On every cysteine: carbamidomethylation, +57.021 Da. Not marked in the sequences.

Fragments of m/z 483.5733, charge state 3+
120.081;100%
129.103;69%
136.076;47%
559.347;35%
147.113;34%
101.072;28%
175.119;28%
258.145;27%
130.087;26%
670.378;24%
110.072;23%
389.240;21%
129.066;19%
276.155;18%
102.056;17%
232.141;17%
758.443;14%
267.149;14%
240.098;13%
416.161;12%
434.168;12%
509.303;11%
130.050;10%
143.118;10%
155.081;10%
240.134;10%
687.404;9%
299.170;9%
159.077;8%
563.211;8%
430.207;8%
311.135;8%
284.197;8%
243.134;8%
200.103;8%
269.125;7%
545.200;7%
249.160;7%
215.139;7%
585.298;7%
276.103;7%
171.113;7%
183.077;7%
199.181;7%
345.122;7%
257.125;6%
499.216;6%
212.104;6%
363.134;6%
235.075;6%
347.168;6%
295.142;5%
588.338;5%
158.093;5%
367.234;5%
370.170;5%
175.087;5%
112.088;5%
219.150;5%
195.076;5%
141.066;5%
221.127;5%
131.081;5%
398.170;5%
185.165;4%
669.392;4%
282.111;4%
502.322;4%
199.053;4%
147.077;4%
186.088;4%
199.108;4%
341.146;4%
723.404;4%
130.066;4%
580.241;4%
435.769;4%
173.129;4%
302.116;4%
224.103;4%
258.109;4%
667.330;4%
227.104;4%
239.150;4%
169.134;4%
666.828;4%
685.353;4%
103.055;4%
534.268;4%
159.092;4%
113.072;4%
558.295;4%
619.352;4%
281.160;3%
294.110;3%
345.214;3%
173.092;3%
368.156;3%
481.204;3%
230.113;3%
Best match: AGM(ox)SAEQAQGLLEK
Reliability: 99%
Chemical formula: C59H101N17O23S; Calculated mass: 1447.6977 Da; Share of listed intensity explained: 44%; Bonds covered: 12 of 13; Protein's organism: Homo sapiens; Precursor neutral mass: 1447.698 Da; Stretches of unproven order: A1-G2
Peak annotations: 101.072 [a2], 102.056 [imm E], 129.066 [b2], 129.103 [y1-H2O], 130.066 [y2-NH3(2+)], 130.087 [y1-NH3], 147.113 [y1], 212.104 [b3-CH4SO], 257.125 [int. AQG], 258.145 [y2-H2O], 276.103 [b3], 276.155 [y2], 284.197 [int. GLL], 299.170 [int. QGL], 345.122 [b4-H2O], 363.134 [b4], 370.170 [b5-CH4SO], 389.240 [y3], 416.161 [b5-H2O], 434.168 [b5], 499.216 [b6-CH4SO], 502.322 [y4], 545.200 [b6-H2O], 559.347 [y5], 563.211 [b6], 669.392 [y6-H2O], 670.378 [y6-NH3], 687.404 [y6], 758.443 [y7]

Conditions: Organism: Homo sapiens. Sample conditions: material: primary fibroblasts; treatment: untreated control; extract: cytoplasmic fraction; method: LC-MS/MS data-dependent, Q Exactive, label-free. The peptides come from proteins digested with trypsin. Fragmentation was done with HCD.